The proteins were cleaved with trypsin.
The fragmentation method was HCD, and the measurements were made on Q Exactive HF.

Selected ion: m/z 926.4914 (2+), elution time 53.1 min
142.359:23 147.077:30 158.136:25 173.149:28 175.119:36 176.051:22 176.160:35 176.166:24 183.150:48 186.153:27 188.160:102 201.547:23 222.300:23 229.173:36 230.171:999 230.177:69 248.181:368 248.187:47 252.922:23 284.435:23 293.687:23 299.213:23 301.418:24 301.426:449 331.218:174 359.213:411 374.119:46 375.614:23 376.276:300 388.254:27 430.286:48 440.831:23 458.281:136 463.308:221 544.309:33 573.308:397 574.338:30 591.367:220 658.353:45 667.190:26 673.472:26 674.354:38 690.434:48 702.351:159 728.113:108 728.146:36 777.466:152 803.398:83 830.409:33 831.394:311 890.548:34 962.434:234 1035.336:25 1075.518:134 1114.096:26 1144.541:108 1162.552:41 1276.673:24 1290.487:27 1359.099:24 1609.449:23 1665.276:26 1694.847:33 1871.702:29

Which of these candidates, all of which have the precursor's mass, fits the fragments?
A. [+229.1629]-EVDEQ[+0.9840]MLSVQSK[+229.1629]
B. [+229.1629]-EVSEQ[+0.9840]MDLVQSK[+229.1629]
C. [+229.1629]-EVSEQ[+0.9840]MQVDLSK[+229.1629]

The answer is [+229.1629]-EVDEQ[+0.9840]MLSVQSK[+229.1629], option A.

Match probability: 98%
Peak assignments:
* 230.171 = intact tag
* 331.218 = a1
* 359.213 = b1
* 374.119 = DEQ[+0.9840] internal
* 376.276 = y1
* 430.286 = a2
* 458.281 = b2
* 463.308 = y2
* 573.308 = b3
* 574.338 = y3-NH3
* 591.367 = y3
* 674.354 = a4
* 690.434 = y4
* 702.351 = b4
* 777.466 = y5
* 803.398 = a5
* 831.394 = b5
* 890.548 = y6
* 962.434 = b6
* 1075.518 = b7
* 1144.541 = b8-H2O
* 1162.552 = b8